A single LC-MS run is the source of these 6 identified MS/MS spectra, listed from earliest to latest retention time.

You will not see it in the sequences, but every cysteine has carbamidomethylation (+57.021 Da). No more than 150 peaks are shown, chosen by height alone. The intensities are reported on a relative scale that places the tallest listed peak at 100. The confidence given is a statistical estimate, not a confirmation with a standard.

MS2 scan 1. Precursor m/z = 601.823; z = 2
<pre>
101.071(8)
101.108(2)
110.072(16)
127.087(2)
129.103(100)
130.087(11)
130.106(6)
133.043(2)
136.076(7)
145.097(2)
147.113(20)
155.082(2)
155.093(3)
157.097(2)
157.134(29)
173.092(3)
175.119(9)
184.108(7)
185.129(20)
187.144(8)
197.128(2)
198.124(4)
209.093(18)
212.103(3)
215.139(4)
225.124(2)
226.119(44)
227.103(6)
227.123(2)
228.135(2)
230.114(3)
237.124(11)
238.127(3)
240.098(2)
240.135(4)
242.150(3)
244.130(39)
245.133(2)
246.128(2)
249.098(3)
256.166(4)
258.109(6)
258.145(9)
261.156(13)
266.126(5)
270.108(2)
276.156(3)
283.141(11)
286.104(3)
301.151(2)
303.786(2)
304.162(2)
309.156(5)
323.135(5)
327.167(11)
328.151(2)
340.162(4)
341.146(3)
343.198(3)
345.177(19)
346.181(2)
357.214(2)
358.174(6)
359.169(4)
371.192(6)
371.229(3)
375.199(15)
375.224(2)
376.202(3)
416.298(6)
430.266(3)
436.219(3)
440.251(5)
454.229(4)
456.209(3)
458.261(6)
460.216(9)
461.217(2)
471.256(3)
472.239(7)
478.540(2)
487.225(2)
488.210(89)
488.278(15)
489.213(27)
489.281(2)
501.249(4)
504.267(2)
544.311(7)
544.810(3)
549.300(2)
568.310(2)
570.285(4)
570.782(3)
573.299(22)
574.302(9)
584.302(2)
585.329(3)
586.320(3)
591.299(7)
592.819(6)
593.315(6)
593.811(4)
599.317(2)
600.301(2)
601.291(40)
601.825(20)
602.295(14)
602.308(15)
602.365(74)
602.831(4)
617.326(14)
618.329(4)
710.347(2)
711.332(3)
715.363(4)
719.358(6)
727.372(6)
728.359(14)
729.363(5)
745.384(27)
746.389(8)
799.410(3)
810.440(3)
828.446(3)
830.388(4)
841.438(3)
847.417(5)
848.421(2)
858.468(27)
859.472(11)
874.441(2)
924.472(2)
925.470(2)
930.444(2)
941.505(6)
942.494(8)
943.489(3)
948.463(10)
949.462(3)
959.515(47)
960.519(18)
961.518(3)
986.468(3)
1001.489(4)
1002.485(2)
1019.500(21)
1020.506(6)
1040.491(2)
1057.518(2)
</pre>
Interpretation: DKTIQELNNK - high, 99%
Assigned peaks: 129.103 (y1-18), 959.515 (y8), 226.119 (b2-18), 244.130 (b2), 858.468 (y7), 745.384 (y6), 147.113 (y1), 601.825 (precursor^2), 345.177 (b3), 960.519 (y8 M+1), 375.199 (y3), 488.278 (y4), 617.326 (y5), 728.359 (y6-17), 261.156 (y2), 859.472 (y7 M+1), 327.167 (b3-18), 130.087 (y1-17), 101.071 (Imm-Q), 942.494 (b8), 746.389 (y6 M+1), 472.239 (int. TIQE), 544.311 (y9^2), 727.372 (y6-18), 130.106 (y1-18 M+1), 592.819 (precursor-18^2), 371.192 (int. IQE), 593.315 (precursor-18^2 M+1), 358.174 (y3-17), 458.261 (b4), 941.505 (y8-18), 227.103 (b2-17), 729.363 (y6-17 M+1), 440.251 (b4-18), 618.329 (y5 M+1), 715.363 (b6), 343.198 (int. TIQ), 544.810 (y9^2 M+1), 586.320 (b5), 841.438 (y7-17), 376.202 (y3 M+1), 961.518 (y8 M+2), 430.266 (a4), 828.446 (b7), 471.256 (y4-17), 810.440 (b7-18), 943.489 (b8 M+1), 924.472 (b8-18), 245.133 (b2 M+1), 568.310 (b5-18), 599.317 (y5-18), 346.181 (b3 M+1), 489.281 (y4 M+1), 101.108 (Imm-K), 925.470 (b8-18 M+1), 328.151 (b3-17), 227.123 (b2-18 M+1)

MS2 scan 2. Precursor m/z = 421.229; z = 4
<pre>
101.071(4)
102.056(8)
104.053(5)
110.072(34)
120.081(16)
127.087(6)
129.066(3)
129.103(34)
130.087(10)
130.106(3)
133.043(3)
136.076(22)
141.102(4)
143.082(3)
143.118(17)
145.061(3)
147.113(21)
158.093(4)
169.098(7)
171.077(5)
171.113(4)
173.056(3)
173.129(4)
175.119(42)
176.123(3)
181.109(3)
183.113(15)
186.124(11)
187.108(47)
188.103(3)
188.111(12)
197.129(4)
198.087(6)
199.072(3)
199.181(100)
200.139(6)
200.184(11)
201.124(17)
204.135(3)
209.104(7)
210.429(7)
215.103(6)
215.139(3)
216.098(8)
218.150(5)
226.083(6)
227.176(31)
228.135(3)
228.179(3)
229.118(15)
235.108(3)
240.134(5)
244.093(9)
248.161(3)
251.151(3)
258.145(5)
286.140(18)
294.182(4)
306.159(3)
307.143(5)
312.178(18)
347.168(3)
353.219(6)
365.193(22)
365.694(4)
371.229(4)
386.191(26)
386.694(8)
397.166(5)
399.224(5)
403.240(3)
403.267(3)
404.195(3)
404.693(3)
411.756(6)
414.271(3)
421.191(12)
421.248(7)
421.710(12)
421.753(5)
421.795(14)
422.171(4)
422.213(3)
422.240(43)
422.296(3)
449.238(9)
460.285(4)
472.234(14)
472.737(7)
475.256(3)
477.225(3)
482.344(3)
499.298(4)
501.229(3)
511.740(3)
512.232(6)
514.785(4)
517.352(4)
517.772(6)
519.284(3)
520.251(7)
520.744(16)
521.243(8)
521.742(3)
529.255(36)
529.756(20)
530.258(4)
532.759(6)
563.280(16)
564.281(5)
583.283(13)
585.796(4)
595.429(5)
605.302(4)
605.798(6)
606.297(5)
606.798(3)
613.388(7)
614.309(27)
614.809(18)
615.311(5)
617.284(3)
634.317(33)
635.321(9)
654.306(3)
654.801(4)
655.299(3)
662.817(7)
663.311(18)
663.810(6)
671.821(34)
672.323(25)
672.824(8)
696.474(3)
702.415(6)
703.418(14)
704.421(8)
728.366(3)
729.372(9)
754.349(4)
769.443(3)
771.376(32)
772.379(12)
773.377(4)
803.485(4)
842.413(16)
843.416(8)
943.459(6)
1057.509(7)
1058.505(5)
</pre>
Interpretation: LLLDGINTAHANHHR - high, 99%
Assigned peaks: 199.181 (a2), 175.119 (y1), 529.255 (y9^2), 671.821 (y12^2), 110.072 (Imm-H), 634.317 (y5), 771.376 (y6), 227.176 (b2), 614.309 (y11^2), 386.191 (y6^2), 672.323 (y12^2 M+1), 529.756 (y9^2 M+1), 614.809 (y11^2 M+1), 286.140 (int. LDG), 312.178 (y2), 663.311 (y12-17^2), 143.118 (int. GI-28), 201.124 (int. LD-28), 520.744 (y9-17^2), 563.280 (y4), 842.413 (y7), 229.118 (int. LD), 472.234 (y8^2), 772.379 (y6 M+1), 200.184 (a2 M+1), 635.321 (y5 M+1), 449.238 (y3), 521.243 (y9-17^2 M+1), 843.416 (y7 M+1), 386.694 (y6^2 M+1), 672.824 (y12^2 M+2), 216.098 (int. NT), 472.737 (y8^2 M+1), 662.817 (y12-18^2), 1057.509 (y9), 520.251 (y9-18^2), 209.104 (int. AH), 663.810 (y12-17^2 M+1), 605.798 (y11-17^2), 943.459 (y8), 200.139 (int. IN-28), 198.087 (int. NT-18), 1058.505 (y9 M+1), 564.281 (y4 M+1), 615.311 (y11^2 M+2), 399.224 (int. LLDG), 606.297 (y11-17^2 M+1), 585.796 (y10^2), 530.258 (y9^2 M+2), 773.377 (y6 M+2), 171.113 (int. GI), 158.093 (y1-17), 754.349 (y6-17), 605.302 (y11-18^2), 617.284 (y5-17), 606.798 (y11-17^2 M+2), 728.366 (y13^2), 188.103 (int. NT-28), 228.179 (b2 M+1), 145.061 (int. DG-28), 181.109 (int. AH-28), 176.123 (y1 M+1), 228.135 (int. IN), 173.056 (int. DG), 521.742 (y9-17^2 M+2)

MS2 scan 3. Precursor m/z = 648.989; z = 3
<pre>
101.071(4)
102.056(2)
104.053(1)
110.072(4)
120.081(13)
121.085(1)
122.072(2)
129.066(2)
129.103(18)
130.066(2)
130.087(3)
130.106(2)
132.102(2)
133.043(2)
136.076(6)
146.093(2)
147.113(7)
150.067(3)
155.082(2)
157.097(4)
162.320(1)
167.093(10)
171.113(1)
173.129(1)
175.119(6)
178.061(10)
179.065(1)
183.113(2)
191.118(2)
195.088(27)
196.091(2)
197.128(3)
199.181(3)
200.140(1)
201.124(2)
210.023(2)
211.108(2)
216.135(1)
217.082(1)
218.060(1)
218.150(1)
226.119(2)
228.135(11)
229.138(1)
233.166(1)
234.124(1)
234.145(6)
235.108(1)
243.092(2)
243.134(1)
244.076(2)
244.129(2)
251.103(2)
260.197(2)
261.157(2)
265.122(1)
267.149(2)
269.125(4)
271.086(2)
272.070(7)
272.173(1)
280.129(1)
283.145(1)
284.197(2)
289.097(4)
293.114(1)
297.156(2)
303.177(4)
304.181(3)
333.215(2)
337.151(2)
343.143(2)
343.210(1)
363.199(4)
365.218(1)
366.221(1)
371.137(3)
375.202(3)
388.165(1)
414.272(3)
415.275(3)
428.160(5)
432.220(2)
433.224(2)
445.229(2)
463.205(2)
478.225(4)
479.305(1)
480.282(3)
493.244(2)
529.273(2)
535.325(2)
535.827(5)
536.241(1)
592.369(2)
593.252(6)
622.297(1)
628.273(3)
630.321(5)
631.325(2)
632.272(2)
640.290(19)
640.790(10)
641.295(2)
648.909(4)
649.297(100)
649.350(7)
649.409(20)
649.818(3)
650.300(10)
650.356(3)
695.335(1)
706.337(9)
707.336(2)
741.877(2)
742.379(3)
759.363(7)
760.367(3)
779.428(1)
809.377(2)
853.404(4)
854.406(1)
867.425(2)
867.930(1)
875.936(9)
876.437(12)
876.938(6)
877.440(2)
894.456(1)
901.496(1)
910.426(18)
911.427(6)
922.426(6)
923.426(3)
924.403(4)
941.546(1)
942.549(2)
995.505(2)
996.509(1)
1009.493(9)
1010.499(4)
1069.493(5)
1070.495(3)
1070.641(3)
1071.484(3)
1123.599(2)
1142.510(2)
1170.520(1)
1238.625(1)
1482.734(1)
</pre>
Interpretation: GHPGNPFDKTDEGIFVSK - high, 99%
Assigned peaks: 195.088 (b2), 129.103 (y1-18), 120.081 (Imm-F), 876.437 (y16^2 M+1), 167.093 (a2), 875.936 (y16^2), 147.113 (y1), 234.145 (y2), 876.938 (y16^2 M+2), 269.125 (int. PGN), 110.072 (Imm-H), 130.087 (y1-17), 480.282 (y4), 628.273 (int. PGNPFD), 742.379 (y13^2 M+1), 463.205 (b5), 741.877 (y13^2), 995.505 (y9), 867.425 (y16-17^2), 333.215 (y3), 102.056 (Imm-E), 130.106 (y1-18 M+1), 1123.599 (y10), 196.091 (b2 M+1), 877.440 (y16^2 M+3), 779.428 (y7), 867.930 (y16-17^2 M+1), 216.135 (y2-18), 996.509 (y9 M+1), 1238.625 (y11), 894.456 (y8), 121.085 (Imm-F M+1)

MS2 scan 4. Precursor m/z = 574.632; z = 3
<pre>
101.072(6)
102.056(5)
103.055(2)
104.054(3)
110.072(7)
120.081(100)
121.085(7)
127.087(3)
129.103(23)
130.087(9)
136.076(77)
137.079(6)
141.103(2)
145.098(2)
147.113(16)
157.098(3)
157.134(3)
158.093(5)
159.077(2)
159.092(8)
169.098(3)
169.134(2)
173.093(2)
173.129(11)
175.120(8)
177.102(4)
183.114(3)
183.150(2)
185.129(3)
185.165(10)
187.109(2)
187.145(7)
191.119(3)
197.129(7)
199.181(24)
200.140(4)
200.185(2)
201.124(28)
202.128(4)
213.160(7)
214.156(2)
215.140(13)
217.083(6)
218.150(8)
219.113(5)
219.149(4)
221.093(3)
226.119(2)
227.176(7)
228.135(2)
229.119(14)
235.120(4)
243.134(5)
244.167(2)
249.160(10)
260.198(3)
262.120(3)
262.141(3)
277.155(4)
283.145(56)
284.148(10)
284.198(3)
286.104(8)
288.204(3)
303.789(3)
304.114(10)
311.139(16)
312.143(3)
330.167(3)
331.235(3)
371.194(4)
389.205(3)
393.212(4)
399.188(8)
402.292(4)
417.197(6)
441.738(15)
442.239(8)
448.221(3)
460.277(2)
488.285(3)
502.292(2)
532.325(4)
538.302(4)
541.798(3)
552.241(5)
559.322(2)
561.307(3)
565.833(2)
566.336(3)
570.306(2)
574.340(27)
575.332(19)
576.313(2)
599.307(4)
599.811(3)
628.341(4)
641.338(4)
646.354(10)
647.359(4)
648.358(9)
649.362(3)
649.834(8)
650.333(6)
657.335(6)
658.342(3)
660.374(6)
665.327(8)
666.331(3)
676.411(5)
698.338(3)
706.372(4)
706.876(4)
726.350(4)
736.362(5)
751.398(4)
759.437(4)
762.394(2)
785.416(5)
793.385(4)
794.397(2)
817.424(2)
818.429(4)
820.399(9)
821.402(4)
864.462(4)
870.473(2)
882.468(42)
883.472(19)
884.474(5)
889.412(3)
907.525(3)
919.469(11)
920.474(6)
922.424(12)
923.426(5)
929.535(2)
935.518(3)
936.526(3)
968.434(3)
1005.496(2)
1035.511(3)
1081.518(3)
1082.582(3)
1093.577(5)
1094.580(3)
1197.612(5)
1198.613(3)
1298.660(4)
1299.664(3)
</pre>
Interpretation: FYITDSLPHSTEIAK - high, 99%
Assigned peaks: 120.081 (Imm-F), 136.076 (Imm-Y), 283.145 (a2), 882.468 (y8), 201.124 (y2-17), 129.103 (y1-18), 883.472 (y8 M+1), 147.113 (y1), 311.139 (b2), 441.738 (y8^2), 215.140 (int. IT), 304.114 (int. TDS), 249.160 (int. YI-28), 284.148 (a2 M+1), 130.087 (y1-17), 648.358 (y6), 649.834 (y12^2), 218.150 (y2), 665.327 (int. PHSTEI), 286.104 (int. TDS-18), 442.239 (y8^2 M+1), 197.129 (int. IT-18), 110.072 (Imm-H), 187.145 (int. IT-28), 121.085 (Imm-F M+1), 217.083 (int. TD), 417.197 (int. ITDS), 137.079 (Imm-Y M+1), 650.333 (y12^2 M+1), 243.134 (int. EI), 102.056 (Imm-E), 1197.612 (y11), 785.416 (y7), 552.241 (int. PHSTE), 884.474 (y8 M+2), 235.120 (int. PH), 200.140 (y2-18), 277.155 (int. YI), 706.372 (y13^2), 393.212 (y7^2), 864.462 (y8-18), 599.307 (y11^2), 706.876 (y13^2 M+1), 202.128 (y2-17 M+1), 1298.660 (y12), 599.811 (y11^2 M+1), 649.362 (y6 M+1), 312.143 (b2 M+1), 185.129 (int. IA), 1299.664 (y12 M+1), 1082.582 (y10), 666.331 (int. PHSTEI M+1), 1198.613 (y11 M+1), 331.235 (y3), 541.798 (y10^2), 330.167 (int. ITD), 157.134 (int. IA-28), 460.277 (y4)

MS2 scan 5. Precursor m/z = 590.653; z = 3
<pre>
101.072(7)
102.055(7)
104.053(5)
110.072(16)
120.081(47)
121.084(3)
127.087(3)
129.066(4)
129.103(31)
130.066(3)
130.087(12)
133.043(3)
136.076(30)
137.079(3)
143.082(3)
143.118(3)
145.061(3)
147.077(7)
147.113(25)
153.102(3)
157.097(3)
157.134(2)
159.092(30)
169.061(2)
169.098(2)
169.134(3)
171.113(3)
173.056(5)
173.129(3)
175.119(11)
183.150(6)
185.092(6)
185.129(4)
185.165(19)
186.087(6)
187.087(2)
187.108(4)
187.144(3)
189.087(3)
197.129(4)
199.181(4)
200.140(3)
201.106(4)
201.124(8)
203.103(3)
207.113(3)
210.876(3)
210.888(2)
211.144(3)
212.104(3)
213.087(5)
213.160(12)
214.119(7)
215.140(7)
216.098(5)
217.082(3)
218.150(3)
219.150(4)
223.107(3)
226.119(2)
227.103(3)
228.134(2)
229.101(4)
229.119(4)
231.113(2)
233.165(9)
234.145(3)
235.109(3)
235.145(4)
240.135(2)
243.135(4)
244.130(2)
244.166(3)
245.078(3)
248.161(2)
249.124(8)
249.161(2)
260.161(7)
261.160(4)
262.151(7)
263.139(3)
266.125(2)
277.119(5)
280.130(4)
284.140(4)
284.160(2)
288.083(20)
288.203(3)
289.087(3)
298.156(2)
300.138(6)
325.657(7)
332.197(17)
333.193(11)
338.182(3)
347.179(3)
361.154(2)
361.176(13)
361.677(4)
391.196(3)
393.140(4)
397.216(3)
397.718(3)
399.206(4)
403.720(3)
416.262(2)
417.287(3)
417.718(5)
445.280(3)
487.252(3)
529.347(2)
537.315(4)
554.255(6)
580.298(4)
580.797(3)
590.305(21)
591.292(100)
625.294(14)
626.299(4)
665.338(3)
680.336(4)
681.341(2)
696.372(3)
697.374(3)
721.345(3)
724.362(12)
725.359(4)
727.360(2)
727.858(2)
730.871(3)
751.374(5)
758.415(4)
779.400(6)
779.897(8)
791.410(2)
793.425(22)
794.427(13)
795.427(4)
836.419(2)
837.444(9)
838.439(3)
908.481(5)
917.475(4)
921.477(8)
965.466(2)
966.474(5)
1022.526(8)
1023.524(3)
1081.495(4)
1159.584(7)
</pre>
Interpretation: LVPMAVHNALVAYESR - high, 99%
Assigned peaks: 136.076 (Imm-Y), 185.165 (a2), 110.072 (Imm-H), 625.294 (y5), 724.362 (y6), 213.160 (b2), 175.119 (y1), 837.444 (y7), 779.897 (y14^2 M+1), 1022.526 (y9), 1159.584 (y10), 262.151 (y2), 102.055 (Imm-E), 300.138 (int. PMA), 554.255 (y4), 779.400 (y14^2), 908.481 (y8), 104.053 (Imm-M), 626.299 (y5 M+1), 725.359 (y6 M+1), 580.298 (y10^2), 399.206 (int. VPMA), 1023.524 (y9 M+1), 137.079 (Imm-Y M+1), 580.797 (y10^2 M+1), 838.439 (y7 M+1), 730.871 (y13^2), 391.196 (y3)

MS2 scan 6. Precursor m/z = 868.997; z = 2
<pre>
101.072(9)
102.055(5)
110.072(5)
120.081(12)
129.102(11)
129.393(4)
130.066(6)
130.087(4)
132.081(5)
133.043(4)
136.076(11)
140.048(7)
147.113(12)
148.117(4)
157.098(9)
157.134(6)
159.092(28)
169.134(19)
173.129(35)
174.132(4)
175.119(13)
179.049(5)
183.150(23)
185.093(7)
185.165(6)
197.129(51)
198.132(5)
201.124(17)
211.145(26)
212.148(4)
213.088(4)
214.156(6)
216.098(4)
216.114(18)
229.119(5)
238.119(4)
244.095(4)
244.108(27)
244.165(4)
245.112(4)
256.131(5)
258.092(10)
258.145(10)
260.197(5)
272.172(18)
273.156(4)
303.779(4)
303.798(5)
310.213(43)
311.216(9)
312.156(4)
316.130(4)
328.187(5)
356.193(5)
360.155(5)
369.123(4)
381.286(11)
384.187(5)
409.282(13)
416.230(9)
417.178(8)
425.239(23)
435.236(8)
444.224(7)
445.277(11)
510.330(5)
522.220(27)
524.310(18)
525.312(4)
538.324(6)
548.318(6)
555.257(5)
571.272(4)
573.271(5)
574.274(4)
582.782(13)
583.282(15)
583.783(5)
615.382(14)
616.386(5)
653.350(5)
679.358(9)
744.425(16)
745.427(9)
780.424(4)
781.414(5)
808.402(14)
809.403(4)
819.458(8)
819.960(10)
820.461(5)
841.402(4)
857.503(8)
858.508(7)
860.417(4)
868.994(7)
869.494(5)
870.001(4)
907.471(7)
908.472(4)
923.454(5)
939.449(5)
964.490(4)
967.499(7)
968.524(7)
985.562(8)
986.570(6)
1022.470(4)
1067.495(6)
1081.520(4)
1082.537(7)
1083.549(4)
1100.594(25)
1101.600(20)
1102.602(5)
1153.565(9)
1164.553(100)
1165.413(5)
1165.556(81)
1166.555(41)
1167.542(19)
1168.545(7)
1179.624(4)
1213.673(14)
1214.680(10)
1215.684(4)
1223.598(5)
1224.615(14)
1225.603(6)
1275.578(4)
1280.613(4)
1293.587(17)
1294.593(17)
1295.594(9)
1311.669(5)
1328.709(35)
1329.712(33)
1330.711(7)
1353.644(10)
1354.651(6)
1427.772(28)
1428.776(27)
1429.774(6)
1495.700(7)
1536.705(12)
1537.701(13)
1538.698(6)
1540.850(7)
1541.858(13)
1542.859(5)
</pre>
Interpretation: VPIVDIDQIEGLNAIK - high, 99%
Assigned peaks: 197.129 (b2), 310.213 (b3), 1328.709 (y12), 1329.712 (y12 M+1), 1427.772 (y13), 1428.776 (y13 M+1), 1100.594 (y10), 425.239 (int. PIVD), 1101.600 (y10 M+1), 169.134 (a2), 524.310 (b5), 744.425 (y7), 615.382 (y6), 1213.673 (y11), 1541.858 (y14 M+1), 409.282 (b4), 147.113 (y1), 381.286 (a4), 445.277 (y4), 129.102 (y1-18), 1214.680 (y11 M+1), 819.960 (y15^2 M+1), 101.072 (Imm-Q), 311.216 (b3 M+1), 745.427 (y7 M+1), 985.562 (y9), 819.458 (y15^2), 857.503 (y8), 1540.850 (y14), 1330.711 (y12 M+2), 868.994 (precursor^2), 858.508 (y8 M+1), 1429.774 (y13 M+2), 986.570 (y9 M+1), 538.324 (int. PIVDI), 260.197 (y2), 328.187 (int. IVD), 820.461 (y15^2 M+2), 356.193 (int. GLNA), 1311.669 (y12-17), 869.494 (precursor^2 M+1), 102.055 (Imm-E), 198.132 (b2 M+1), 616.386 (y6 M+1), 1102.602 (y10 M+2), 1542.859 (y14 M+2), 653.350 (int. PIVDID), 1215.684 (y11 M+2), 525.312 (b5 M+1), 130.087 (y1-17), 1179.624 (b11), 870.001 (precursor^2 M+2)

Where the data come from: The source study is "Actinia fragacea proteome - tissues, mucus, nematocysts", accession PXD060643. The sample was sourced from Actinia fragacea. Digest: trypsin. Mass spectrometer Q Exactive HF, fragmentation HCD.